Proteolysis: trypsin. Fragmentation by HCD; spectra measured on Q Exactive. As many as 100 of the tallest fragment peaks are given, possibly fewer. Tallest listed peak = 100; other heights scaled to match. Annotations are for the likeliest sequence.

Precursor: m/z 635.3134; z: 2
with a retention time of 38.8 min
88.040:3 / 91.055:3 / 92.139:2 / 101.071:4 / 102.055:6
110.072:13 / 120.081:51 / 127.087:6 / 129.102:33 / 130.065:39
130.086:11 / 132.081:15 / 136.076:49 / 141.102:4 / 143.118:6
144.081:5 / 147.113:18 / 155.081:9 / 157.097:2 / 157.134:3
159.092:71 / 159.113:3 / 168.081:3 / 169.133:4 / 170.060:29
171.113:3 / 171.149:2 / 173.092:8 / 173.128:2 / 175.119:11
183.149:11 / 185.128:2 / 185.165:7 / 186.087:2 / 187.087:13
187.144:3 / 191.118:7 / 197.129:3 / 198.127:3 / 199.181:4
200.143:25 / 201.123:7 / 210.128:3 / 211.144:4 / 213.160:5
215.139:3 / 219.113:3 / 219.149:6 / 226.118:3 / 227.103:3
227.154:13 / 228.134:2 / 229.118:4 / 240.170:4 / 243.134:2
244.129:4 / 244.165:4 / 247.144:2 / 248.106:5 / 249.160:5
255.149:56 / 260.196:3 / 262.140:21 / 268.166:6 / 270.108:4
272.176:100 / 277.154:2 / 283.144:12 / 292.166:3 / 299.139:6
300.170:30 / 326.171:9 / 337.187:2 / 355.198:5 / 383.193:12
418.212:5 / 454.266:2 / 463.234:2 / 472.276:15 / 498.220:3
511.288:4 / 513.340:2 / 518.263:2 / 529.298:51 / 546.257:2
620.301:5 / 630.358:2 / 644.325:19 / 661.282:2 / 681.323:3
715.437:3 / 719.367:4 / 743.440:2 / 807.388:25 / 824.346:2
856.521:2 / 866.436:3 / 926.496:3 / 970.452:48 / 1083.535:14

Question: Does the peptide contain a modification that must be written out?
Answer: Negative.

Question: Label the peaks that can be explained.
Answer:
m/z 88.040: immonium D
m/z 127.087: internal-GP-CO
m/z 129.102: y1-H2O
m/z 130.086: y1-NH3
m/z 136.076: immonium Y
m/z 147.113: y1
m/z 155.081: internal-GP
m/z 159.092: immonium W
m/z 183.149: internal-PI-CO
m/z 201.123: internal-ID-CO
m/z 211.144: internal-PI
m/z 229.118: internal-ID
m/z 244.129: y2-H2O
m/z 249.160: internal-LY-CO
m/z 262.140: y2
m/z 268.166: internal-GPI
m/z 270.108: internal-DGP
m/z 272.176: a2
m/z 277.154: internal-LY
m/z 300.170: b2
m/z 326.171: internal-PID
m/z 383.193: internal-DGPI
m/z 454.266: y4-H2O
m/z 463.234: b3
m/z 472.276: y4
m/z 511.288: y5-H2O
m/z 529.298: y5
m/z 644.325: y6
m/z 807.388: y7
m/z 970.452: y8
m/z 1083.535: y9

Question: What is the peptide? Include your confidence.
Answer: WLYYDGPIDK [99%]

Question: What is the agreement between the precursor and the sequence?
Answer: Calculation gives m/z 635.3111, hence an error of +3.5 ppm.

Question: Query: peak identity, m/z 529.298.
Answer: The annotation at m/z 529.298 is y5, which stands for the last 5 residues (GPIDK), charge 1+.

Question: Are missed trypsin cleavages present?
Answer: No missed sites.

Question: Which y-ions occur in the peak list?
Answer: y1, y2, y4, y5, y6, y7, y8 and y9.